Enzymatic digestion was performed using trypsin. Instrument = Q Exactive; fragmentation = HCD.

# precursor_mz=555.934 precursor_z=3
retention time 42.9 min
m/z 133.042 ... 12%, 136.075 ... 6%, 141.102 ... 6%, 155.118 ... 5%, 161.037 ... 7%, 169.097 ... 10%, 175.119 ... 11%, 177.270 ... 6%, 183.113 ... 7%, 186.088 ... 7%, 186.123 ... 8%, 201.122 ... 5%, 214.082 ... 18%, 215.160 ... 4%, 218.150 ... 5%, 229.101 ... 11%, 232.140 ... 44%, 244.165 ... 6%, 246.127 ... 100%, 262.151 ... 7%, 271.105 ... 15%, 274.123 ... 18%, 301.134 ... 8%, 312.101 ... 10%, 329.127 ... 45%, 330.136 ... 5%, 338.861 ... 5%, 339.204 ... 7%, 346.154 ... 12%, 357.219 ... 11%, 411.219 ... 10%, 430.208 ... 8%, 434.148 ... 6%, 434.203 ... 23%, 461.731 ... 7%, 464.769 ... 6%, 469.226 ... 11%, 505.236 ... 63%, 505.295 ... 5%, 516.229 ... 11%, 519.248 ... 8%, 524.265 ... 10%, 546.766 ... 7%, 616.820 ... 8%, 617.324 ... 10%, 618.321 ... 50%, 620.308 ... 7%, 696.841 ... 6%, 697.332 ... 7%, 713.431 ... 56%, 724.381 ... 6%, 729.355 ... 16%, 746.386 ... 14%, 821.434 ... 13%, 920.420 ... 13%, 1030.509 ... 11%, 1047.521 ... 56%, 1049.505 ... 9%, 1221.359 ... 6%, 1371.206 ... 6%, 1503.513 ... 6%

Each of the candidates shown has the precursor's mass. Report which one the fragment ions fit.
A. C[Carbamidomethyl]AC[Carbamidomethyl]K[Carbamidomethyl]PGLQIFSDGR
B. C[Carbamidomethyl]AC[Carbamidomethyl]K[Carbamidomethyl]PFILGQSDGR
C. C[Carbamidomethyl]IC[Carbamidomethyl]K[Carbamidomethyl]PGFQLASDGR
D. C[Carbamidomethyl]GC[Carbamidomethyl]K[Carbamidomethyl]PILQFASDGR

C[Carbamidomethyl]IC[Carbamidomethyl]K[Carbamidomethyl]PGFQLASDGR, candidate C. b and y ions with a match: 3 for A, 5 for B, 13 for C and 4 for D.

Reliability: very likely
Ion assignments: 133.042 a1, 175.119 y1, 232.140 y2, 246.127 a2, 274.123 b2, 301.134 b4-H2O^2, 330.136 y3-NH3, 346.154 int(C[Carbamidomethyl]K[Carbamidomethyl]), 430.208 int(PGFQ), 434.148 b3, 434.203 y4, 505.236 y5, 516.229 b8-NH3^2, 524.265 y10^2, 616.820 y11^2, 617.324 y11^2 isotope, 618.321 y6, 696.841 y12^2, 729.355 y7-NH3, 746.386 y7, 920.420 b7, 1030.509 y10-NH3, 1047.521 y10